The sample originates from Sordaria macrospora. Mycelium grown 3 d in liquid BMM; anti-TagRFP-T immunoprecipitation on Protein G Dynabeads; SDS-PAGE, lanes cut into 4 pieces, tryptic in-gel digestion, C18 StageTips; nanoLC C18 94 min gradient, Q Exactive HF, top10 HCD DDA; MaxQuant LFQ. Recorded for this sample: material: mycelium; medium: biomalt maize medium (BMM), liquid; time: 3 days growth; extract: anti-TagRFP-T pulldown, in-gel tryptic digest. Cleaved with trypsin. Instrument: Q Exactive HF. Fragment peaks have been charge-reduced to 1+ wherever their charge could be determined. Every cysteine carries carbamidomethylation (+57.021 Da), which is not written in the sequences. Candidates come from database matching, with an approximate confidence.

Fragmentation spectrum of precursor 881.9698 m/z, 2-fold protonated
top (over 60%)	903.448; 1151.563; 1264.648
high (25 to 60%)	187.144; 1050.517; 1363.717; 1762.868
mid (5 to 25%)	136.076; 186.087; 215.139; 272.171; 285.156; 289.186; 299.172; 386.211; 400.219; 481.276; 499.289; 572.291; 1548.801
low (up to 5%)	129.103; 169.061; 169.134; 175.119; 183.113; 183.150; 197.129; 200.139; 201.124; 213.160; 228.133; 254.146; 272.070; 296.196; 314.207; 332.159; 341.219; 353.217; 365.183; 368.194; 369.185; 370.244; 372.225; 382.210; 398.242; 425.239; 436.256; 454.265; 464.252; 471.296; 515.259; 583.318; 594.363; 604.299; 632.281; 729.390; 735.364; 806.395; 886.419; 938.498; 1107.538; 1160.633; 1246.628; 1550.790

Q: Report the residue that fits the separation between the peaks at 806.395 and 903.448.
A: Observed difference: 97.053. Matching residue: proline (P). Residue mass: 97.053.

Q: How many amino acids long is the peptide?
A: A total of 15 residues.

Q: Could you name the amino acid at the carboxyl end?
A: R = arginine.

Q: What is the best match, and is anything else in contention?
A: TIGQVLTFPAYWNPR (prob. 0.99)

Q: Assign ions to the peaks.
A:
m/z 903.45: y7
m/z 1264.65: y10
m/z 1151.56: y9
m/z 1050.52: y8
m/z 1363.72: y11
m/z 187.14: a2
m/z 215.14: b2
m/z 186.09: int(GQ)
m/z 1548.80: y13
m/z 481.28: b5-H2O
m/z 285.16: int(GQV)
m/z 400.22: b4
m/z 499.29: b5
m/z 272.17: y2
m/z 386.21: y3
m/z 572.29: y4
m/z 299.17: int(IGQ)
m/z 136.08: immonium Y
m/z 735.36: y5
m/z 594.36: b6-H2O
m/z 175.12: y1
m/z 296.20: int(VLT-H2O)
m/z 471.30: a5
m/z 806.40: y6
m/z 382.21: b4-H2O
m/z 398.24: int(IGQV)
m/z 200.14: int(QV-CO)
m/z 228.13: int(QV)
m/z 369.19: y3-NH3
m/z 213.16: int(VL)
m/z 341.22: int(QVL)
m/z 314.21: int(VLT)
m/z 197.13: b2-H2O
m/z 332.16: int(PAY)
m/z 1246.63: y10-H2O
m/z 372.23: a4
m/z 632.28: int(PAYWN)
m/z 886.42: y7-NH3